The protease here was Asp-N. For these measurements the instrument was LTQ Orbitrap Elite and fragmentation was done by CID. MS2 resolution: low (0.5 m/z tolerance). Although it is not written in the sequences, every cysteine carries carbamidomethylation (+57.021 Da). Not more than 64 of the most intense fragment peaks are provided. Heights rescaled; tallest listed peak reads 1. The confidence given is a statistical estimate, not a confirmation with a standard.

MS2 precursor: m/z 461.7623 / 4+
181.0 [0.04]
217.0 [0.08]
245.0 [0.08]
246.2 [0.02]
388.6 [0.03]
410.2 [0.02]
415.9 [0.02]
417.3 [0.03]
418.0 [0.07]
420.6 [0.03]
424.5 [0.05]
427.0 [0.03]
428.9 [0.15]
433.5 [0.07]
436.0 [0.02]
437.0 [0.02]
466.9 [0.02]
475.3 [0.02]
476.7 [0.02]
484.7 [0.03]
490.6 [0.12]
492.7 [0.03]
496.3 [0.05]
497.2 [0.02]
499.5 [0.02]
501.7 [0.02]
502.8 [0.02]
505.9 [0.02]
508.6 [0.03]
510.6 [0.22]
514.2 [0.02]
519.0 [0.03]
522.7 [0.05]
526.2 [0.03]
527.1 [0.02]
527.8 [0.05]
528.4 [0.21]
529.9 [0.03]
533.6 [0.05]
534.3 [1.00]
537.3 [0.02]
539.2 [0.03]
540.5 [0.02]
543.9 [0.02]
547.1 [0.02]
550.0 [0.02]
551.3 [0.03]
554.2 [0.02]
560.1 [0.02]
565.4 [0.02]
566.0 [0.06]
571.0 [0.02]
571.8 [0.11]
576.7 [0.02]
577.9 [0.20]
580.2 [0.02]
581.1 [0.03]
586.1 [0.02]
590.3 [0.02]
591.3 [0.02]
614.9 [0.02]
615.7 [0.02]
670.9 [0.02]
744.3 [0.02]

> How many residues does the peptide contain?
Residues: 16.

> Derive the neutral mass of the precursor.
Mass (neutral) 1843.020 Da, computed as (m/z − 1.00728) × 4.

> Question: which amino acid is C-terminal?
L/I, leucine or isoleucine.

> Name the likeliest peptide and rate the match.
DEATAKVIKKYEAHKI
Probability: 0.99

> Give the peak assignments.
534.3 y14+++, 510.6 y13+++, 571.8 b15+++, 245.0 b2, 417.3 b4, 565.4 y9++

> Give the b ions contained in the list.
b2, b4 and b15.

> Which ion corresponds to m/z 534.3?
It is y14+++ at m/z 534.3: the last 14 residues (ATAKVIKKYEAHKI), charge 3+.

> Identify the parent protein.
Probable UTP--glucose-1-phosphate uridylyltransferase (fyu1, P78811), residues 170 to 185.